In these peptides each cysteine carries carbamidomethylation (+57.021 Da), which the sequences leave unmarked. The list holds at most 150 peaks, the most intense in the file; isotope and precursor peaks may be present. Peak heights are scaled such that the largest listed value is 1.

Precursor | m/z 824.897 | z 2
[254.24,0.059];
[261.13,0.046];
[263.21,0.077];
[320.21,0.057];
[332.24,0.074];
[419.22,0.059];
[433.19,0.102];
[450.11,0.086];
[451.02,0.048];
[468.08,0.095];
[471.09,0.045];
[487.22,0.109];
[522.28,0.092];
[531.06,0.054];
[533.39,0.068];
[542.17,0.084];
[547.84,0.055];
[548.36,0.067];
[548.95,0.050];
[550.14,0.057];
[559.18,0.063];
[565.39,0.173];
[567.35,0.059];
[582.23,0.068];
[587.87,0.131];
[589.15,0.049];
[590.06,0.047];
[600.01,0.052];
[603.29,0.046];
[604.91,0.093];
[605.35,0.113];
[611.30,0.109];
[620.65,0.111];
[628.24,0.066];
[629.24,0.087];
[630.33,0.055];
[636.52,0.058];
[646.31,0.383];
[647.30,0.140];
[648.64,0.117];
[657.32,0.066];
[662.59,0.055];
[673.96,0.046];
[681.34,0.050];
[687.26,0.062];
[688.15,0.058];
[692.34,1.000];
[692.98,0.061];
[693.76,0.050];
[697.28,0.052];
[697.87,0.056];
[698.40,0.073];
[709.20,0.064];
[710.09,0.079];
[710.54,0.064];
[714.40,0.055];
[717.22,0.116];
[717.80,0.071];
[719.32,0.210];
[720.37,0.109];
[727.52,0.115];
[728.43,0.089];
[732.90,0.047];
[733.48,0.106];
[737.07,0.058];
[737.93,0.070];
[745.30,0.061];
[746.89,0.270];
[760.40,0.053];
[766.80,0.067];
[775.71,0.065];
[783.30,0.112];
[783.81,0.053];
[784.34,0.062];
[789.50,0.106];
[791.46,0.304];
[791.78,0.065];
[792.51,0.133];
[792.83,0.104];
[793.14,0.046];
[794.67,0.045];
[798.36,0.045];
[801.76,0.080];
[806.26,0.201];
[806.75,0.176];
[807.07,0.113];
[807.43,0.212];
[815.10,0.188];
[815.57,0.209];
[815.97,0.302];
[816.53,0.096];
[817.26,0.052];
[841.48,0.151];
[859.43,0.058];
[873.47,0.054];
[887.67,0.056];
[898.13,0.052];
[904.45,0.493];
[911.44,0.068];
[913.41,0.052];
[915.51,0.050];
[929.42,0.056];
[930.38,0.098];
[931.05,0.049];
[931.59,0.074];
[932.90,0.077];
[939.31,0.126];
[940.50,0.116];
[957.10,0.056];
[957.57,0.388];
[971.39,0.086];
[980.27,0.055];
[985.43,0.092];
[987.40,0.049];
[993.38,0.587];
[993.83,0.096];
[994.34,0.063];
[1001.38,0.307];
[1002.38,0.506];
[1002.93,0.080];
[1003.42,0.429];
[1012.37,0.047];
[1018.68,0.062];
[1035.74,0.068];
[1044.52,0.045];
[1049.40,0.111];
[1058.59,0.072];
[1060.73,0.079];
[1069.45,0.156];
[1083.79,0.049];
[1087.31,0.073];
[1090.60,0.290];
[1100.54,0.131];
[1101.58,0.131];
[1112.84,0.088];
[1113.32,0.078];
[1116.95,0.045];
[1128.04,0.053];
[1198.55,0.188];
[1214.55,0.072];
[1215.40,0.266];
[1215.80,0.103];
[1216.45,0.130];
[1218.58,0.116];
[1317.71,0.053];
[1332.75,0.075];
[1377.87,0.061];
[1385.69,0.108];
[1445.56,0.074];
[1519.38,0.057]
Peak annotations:
* 332.24 = y4
* 419.22 = y5
* 542.17 = b5-NH3
* 548.36 = y6
* 559.18 = b5
* 605.35 = y7
* 628.24 = b6-H2O
* 629.24 = b6-NH3
* 646.31 = b6
* 647.30 = b6 13C
* 692.34 = y8
* 745.30 = b7
* 746.89 = y15^2
* 791.46 = y9
* 815.97 = precursor-H2O^2
* 841.48 = b8-NH3
* 904.45 = y10
* 957.57 = b9
* 1044.52 = b10
* 1090.60 = y12
* 1218.58 = y13
* 1317.71 = b13
* 1332.75 = y14
Interpretation: GVCNQSVLVSGESGAGK
Match probability: 0.99
Modifications: only the fixed ones
Formula: C66H113N21O26S
Calculated monoisotopic mass: 1647.7886 Da
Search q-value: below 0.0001
Species: Prymnesium parvum
Measured neutral mass: 1647.779 Da

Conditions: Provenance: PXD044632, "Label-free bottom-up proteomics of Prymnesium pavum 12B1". The sample under study is from Prymnesium parvum. The sample was digested using trypsin. The peptide ions were fragmented by CID; the mass spectrometer was Orbitrap Fusion. Fragment m/z values are accurate only to about 0.5.